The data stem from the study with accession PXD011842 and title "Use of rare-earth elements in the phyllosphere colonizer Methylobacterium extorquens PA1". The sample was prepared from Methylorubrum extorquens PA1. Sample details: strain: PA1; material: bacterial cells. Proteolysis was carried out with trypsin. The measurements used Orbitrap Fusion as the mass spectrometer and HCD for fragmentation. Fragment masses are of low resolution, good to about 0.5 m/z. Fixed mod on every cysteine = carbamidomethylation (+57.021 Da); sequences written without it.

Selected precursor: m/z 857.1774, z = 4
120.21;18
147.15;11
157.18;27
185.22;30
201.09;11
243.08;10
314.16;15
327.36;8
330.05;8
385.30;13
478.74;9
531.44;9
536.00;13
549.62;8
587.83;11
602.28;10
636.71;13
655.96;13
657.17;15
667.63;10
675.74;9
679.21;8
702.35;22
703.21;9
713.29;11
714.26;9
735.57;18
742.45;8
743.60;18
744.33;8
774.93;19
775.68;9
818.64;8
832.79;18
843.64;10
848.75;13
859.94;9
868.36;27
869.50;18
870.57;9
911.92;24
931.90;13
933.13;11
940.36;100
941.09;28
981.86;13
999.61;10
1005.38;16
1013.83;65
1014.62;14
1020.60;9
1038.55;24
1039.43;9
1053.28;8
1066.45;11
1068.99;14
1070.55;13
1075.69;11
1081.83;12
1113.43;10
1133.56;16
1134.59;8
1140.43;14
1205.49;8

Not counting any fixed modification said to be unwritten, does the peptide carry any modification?
The answer is no.

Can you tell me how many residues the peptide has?
Residues: 34.

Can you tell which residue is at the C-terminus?
Lysine, i.e. K.

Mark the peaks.
y1 = 147.15, y7 = 735.57, y11 = 1133.56, y13++ = 667.63, y17++ = 832.79, y18++ = 868.36, y19++ = 911.92, y20++ = 940.36, y21++ = 1013.83, b2 = 185.22, b3 = 314.16, b7 = 742.45, b9 = 999.61, b10 = 1070.55, b10++ = 536.00, b10-NH3 = 1053.28, a2 = 157.18, a4 = 385.30, imm. F = 120.21, y11 M+1 = 1134.59

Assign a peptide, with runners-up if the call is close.
ALEVAEEKEAMAQFGSADSGASLGDILGAAFNKK [99%]